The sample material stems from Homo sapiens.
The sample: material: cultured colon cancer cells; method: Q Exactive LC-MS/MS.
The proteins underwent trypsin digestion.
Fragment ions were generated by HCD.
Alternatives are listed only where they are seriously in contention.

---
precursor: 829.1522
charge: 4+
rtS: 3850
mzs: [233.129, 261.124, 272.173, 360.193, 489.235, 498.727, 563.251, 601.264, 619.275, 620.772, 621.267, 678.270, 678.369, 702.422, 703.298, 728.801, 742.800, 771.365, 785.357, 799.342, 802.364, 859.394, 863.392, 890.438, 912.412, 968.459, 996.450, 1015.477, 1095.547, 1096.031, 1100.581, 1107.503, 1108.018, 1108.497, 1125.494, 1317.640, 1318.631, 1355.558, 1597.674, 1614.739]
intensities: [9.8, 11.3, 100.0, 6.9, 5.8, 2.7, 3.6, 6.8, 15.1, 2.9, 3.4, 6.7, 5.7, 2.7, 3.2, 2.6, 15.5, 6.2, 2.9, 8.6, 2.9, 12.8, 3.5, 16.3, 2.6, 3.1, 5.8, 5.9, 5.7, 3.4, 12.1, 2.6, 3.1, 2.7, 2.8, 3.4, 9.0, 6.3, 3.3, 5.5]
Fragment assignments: 272.173: y2 | 890.438: y7 | 742.800: b12^2+ | 619.275: int. PDYKD | 859.394: b7 | 1100.581: y9 | 261.124: int. PY | 233.129: int. PY-CO | 1318.631: b22^2+ | 799.342: b13^2+ | 360.193: int. PYV | 678.270: b11^2+ | 1355.558: b11 | 489.235: int. PYVE | 996.450: b8 | 678.369: y5 | 563.251: b9^2+ | 863.392: b14^2+ | 1597.674: b13 | 703.298: b5 | 968.459: a8 | 802.364: b6 | 620.772: b10^2+ | 1125.494: b9 | 498.727: b8^2+ | 1107.503: b18^2+
Best match: DRWMNVGHEDDELKPYVEPLPDYKDPR
Confidence: probable
Molecular formula: C147H217N39O47S | Monoisotopic mass: 3312.5510 Da | Precursor mass error: +8.7 ppm | Intensity explained: 83% | Cleavages seen: 14 of 26 | Species: Homo sapiens | Order taken from the database: D1-N5, P15-E18, P19-L20, P21-D22, Y23-D25, P26-R27